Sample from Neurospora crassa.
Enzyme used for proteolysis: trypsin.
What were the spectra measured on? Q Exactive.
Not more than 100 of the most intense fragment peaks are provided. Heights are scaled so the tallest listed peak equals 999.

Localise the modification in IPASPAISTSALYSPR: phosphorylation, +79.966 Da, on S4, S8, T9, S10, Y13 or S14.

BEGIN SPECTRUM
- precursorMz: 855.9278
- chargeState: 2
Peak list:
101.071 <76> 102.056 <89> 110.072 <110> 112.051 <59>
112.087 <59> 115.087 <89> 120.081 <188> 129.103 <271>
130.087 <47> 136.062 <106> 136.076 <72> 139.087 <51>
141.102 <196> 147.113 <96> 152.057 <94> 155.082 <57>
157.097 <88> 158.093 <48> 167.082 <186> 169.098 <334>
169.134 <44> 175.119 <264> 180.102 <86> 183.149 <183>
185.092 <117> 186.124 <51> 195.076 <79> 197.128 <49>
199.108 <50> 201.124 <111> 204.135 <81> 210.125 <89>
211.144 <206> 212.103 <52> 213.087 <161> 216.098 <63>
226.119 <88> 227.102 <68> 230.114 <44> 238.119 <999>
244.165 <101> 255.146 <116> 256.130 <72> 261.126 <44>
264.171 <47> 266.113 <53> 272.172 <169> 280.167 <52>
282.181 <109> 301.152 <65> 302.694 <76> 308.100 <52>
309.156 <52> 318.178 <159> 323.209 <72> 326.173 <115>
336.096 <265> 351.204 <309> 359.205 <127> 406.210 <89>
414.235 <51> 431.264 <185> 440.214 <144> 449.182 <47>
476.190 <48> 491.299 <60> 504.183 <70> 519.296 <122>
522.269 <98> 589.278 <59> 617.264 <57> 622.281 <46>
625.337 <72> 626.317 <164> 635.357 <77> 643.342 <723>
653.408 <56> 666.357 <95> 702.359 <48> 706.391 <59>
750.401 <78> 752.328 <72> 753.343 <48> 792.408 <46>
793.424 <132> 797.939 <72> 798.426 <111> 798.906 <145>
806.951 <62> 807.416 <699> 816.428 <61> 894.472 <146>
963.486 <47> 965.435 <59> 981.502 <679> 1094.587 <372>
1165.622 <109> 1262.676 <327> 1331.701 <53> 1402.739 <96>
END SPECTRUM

The evidence from y9 at 981.502, y10 at 1094.587 and y12 at 1262.676 fits S4 and not S8. S4 accounts for y9 at 981.502, y10 at 1094.587 and y12 at 1262.676, which T9 cannot do. The fragment evidence, y9 at 981.502, y10 at 1094.587 and y12 at 1262.676, agrees with S4 but not with S10. With the modification at S4, the peptide reads IPAS[+79.9663]PAISTSALYSPR.

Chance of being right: 0.99
Fragment assignments:
  981.502 y9
  1094.587 y10
  1262.676 y12
  351.204 b4-H3PO4
  336.096 int. PAS[+79.9663]
  175.119 y1
  211.144 b2
  183.149 a2
  272.172 y2
  894.472 y8
  793.424 y7
  359.205 y3
  519.296 b6-H3PO4
  255.146 y2-NH3
  1165.622 y11
  282.181 b3
  522.269 y4
  1402.739 y14-H3PO4
  666.357 y13-H3PO4^2+
  750.401 y15-H3PO4^2+
  635.357 y5
  136.076 Imm-Y
  504.183 int. PAS[+79.9663]PA
  806.951 prec-H3PO4^2+
  706.391 y6
  112.087 Imm-R-NH3
  589.278 a6
  617.264 b6
  1331.701 y13-H3PO4
  158.093 y1-NH3
  449.182 b4
  963.486 y9-H2O
  264.171 b3-H2O